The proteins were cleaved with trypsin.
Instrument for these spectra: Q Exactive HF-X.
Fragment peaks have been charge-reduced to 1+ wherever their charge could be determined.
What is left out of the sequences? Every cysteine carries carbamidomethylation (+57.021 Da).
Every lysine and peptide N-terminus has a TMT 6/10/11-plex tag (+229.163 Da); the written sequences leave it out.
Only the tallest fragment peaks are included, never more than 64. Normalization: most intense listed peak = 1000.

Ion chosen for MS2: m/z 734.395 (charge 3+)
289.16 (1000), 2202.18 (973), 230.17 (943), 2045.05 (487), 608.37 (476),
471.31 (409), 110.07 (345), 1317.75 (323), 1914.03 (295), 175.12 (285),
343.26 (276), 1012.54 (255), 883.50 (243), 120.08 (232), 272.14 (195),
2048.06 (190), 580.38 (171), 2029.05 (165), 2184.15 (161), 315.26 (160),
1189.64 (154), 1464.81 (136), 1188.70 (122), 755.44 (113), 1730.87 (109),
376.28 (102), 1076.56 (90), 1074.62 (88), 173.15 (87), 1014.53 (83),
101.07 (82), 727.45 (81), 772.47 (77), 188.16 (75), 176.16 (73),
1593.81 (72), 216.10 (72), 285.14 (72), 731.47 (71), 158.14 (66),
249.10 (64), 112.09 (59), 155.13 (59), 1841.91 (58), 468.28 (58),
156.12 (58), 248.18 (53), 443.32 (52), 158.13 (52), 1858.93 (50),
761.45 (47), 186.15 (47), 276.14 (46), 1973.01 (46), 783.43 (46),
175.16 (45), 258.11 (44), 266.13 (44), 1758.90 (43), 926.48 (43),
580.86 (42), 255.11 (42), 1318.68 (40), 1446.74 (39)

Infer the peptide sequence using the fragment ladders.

Precursor m/z = 734.395, charge = 3+, neutral mass = 2200.163 Da.

Start at 19.018 (water plus a proton) and follow the y series from the C-terminus:
y1 175.12: +156.10 = R
y2 289.16: +114.04 = N
y4 761.45: +472.29 = a gap that may be D + K(+229.16) (this step gives no order)
y ion 1076.56: +315.11 = a gap that may be E + W (this step gives no order)
y ion 1189.64: +113.08 = L/I
y ion 1318.68: +129.04 = E
y ion 1446.74: +128.06 = Q
y ion 1593.81: +147.07 = F
y ion 1730.87: +137.06 = H
y ion 1858.93: +128.06 = Q
Gap from the last y ion to MH+: 342.24 = L/I with the terminal +229.16

b ions, from the N-terminus, starting at a proton (1.007):
b1 343.26: +342.25 = L/I with the terminal +229.16
b2 471.31: +128.05 = Q
b3 608.37: +137.06 = H
b4 755.44: +147.07 = F
b5 883.50: +128.06 = Q
b6 1012.54: +129.04 = E

Reading, N- to C-terminus: LQHFQEL<315.11><472.29>NR (unresolved stretches are given as masses). I and L are not distinguished.

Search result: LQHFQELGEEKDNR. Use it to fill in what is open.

GEE weighs 315.107, for the gap of 315.11.
K[TMT6plex]D weighs 472.285, for the gap of 472.29.
Its calculated mass is 2200.164 Da, and the precursor gives 2200.163.

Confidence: 99%
Fragment annotation: 175.12 y1+, 289.16 y2+, 761.45 y4+, 1076.56 y7+, 1189.64 y8+, 1318.68 y9+, 1446.74 y10+, 1593.81 y11+, 1730.87 y12+, 1858.93 y13+, 343.26 b1+, 471.31 b2+, 608.37 b3+, 755.44 b4+, 883.50 b5+, 1012.54 b6+, 272.14 y2-NH3+, 1841.91 y13-NH3+, 315.26 a1+, 443.32 a2+, 580.38 a3+, 727.45 a4+, 258.11 int QE, 266.13 int QH, 276.14 int FQ, 285.14 int HF, 101.07 immonium Q, 110.07 immonium H, 112.09 immonium R-NH3, 120.08 immonium F, 230.17 whole tag